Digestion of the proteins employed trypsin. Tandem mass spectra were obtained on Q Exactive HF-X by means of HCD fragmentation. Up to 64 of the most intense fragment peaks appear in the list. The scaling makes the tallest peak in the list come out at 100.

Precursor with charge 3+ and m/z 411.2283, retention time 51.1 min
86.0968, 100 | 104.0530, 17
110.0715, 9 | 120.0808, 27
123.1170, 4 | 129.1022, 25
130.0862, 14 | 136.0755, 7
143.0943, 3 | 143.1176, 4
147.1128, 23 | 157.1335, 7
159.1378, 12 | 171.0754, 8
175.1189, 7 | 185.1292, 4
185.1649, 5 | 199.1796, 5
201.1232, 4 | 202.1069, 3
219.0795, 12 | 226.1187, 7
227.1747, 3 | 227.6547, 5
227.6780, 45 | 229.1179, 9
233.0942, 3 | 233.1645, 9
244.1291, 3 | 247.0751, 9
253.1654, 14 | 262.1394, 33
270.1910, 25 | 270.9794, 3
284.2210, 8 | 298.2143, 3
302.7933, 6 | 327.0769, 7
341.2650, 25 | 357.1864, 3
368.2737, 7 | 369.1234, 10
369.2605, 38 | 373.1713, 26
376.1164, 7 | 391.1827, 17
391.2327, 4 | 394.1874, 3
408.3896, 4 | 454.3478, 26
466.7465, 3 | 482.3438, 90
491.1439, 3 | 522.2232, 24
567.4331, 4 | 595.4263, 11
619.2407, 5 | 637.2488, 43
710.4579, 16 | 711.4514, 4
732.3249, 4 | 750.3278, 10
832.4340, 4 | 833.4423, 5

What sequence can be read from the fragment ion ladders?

The precursor is at m/z 411.2283, its charge is 3+, and its neutral mass is 1230.663 Da.

y series from the C-terminal end, starting value H2O + H+ (19.018):
y1 147.1128: +128.0950 = K
y2 262.1394: +115.0266 = D
y3 391.1827: +129.0433 = E
y4 522.2232: +131.0405 = M
y5 637.2488: +115.0256 = D
y6 750.3278: +113.0790 = L/I
From the last y ion to the whole peptide (MH+): 481.34 = a gap of unknown composition

b ladder, read from the N-terminal end, beginning with a proton (1.007):
b2 270.1910: +269.1837 = perhaps L/I + R (order unknown)
b3 369.2605: +99.0695 = V
b4 482.3438: +113.0833 = L/I
b5 595.4263: +113.0825 = L/I
b6 710.4579: +115.0316 = D

What the steps support is [269.1837]VLLDMEDK; they leave the rest open. Each L may be isoleucine.

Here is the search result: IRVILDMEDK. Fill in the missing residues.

Gap 269.1837 -> IR (269.185)
Peptide mass: 1230.664 Da (calculated).

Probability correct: 99%
Peak identities:
86.10,immonium L/I
104.05,immonium M
129.10,y1-H2O
130.09,y1-NH3
147.11,y1
199.18,int(IL-CO)
201.12,int(LD-CO)
219.08,int(DM-CO)
227.17,int(IL)
229.12,int(LD)
233.16,b4-NH3^2
244.13,y2-H2O
247.08,int(DM)
253.17,b2-NH3
262.14,y2
270.19,b2
298.21,b5^2
341.27,a3
369.26,b3
373.17,y3-H2O
376.12,int(DME)
391.18,y3
454.35,a4
482.34,b4
491.14,int(DMED)
522.22,y4
567.43,a5
595.43,b5
619.24,y5-H2O
637.25,y5
710.46,b6
732.32,y6-H2O
750.33,y6